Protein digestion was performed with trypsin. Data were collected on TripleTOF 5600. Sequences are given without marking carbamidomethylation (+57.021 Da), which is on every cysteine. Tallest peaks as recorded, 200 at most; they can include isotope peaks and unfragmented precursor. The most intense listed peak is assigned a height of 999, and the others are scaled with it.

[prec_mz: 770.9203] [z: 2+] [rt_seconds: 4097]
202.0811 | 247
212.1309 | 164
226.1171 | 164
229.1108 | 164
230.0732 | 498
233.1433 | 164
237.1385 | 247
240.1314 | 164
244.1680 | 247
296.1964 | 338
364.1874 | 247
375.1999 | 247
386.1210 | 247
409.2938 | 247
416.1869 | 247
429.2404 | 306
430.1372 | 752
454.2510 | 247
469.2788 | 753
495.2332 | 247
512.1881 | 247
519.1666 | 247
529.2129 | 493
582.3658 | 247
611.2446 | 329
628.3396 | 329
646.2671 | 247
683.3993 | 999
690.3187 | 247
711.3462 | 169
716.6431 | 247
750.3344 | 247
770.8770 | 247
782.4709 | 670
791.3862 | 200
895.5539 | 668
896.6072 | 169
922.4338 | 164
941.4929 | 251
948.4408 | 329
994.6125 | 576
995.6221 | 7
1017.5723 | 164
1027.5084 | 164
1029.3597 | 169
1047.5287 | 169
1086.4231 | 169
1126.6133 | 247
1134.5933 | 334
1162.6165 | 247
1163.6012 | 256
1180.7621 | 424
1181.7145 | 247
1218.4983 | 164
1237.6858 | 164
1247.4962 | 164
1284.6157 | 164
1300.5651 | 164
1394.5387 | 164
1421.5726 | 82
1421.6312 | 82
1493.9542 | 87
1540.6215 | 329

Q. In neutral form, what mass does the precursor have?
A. Subtract 1.00728 from the m/z and multiply the result by 2: 1539.826 Da.

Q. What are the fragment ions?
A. 244.1680: y2; 469.2788: y5; 582.3658: y6; 683.3993: y7; 782.4709: y8; 895.5539: y9; 994.6125: y10; 230.0732: b2; 430.1372: b4-H2O; 529.2129: b5-H2O; 941.4929: b9-H2O; 202.0811: a2; 226.1171: int PGA; 995.6221: y10 13C

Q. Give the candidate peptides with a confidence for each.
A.
1. DNMSVVLVTLPGAPK 99%